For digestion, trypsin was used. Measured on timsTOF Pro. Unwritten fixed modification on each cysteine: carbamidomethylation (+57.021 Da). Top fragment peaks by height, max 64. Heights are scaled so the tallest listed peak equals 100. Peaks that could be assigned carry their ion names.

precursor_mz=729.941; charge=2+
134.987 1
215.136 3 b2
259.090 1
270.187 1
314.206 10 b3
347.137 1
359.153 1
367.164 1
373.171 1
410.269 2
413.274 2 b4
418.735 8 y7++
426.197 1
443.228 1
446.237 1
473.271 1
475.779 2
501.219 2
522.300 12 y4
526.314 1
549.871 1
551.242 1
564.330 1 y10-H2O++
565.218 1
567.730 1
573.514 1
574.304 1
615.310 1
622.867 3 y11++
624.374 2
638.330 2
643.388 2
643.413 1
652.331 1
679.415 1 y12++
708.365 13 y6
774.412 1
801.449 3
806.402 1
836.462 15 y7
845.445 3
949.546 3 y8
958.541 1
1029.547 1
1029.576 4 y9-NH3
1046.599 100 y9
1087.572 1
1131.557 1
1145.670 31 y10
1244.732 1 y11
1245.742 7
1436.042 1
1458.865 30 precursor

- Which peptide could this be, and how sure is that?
  TLVVPIKADYLAR, very strong

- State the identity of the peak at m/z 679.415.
  m/z 679.415 = y12++; the last 12 residues (LVVPIKADYLAR), charge 2+.

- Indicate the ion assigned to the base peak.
  The peak at m/z 1046.599 is y9: the last 9 residues (PIKADYLAR), charge 1+.

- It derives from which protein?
  Vitellogenin domain-containing protein (A0A8C1W8P9, Cyprinus carpio), residues 263 to 275 (not unique: other genes encoding it, 18).